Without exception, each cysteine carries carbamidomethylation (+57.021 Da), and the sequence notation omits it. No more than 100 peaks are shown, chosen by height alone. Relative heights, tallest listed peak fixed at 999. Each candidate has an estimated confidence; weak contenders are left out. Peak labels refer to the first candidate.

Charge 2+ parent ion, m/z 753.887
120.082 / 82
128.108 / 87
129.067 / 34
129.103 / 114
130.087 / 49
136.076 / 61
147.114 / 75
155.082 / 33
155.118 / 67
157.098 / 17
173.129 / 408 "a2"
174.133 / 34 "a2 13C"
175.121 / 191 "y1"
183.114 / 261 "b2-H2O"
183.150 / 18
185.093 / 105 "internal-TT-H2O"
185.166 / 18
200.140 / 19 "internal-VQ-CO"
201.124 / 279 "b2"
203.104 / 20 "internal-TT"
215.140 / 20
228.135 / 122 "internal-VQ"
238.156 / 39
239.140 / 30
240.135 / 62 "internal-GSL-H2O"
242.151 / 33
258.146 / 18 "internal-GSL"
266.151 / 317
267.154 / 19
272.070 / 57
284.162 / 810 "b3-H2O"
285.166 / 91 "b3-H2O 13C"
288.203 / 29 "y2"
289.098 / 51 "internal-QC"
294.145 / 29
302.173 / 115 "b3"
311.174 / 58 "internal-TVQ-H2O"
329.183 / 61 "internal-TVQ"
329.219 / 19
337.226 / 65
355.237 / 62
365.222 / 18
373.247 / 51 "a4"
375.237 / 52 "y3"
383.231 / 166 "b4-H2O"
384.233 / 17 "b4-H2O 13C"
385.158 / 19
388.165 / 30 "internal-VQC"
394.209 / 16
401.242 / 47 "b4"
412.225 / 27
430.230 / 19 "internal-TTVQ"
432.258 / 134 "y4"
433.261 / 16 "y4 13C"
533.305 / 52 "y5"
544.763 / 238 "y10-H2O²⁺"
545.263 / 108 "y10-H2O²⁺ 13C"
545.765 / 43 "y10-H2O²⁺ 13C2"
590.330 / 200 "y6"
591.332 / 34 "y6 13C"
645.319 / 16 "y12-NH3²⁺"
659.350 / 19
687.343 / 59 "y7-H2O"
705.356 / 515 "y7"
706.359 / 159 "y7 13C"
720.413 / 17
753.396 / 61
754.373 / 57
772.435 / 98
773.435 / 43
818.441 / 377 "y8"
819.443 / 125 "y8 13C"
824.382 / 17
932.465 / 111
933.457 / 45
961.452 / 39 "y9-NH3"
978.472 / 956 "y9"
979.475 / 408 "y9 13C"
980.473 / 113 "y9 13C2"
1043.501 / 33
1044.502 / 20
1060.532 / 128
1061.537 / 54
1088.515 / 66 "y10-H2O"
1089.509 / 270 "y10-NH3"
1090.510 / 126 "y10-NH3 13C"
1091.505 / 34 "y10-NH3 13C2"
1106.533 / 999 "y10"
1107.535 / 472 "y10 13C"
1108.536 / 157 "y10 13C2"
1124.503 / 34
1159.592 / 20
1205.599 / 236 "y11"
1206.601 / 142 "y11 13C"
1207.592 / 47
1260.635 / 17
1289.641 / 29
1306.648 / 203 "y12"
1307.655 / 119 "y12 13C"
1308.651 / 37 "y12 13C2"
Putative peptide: VTTVQCLS[+27.9949]GTGSLR
Estimated probability: 90%
Alternative assignments: none
Calculated mass: 1505.7508 Da | Explained intensity: 81% | Backbone bonds with an ion: 12 of 13 | Precursor neutral mass: 1505.759 Da | Order not shown by the fragments: V1-T2

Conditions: The sample material stems from Arabidopsis thaliana. Proteins were digested with trypsin. The mass spectrometer used for acquisition was Q Exactive.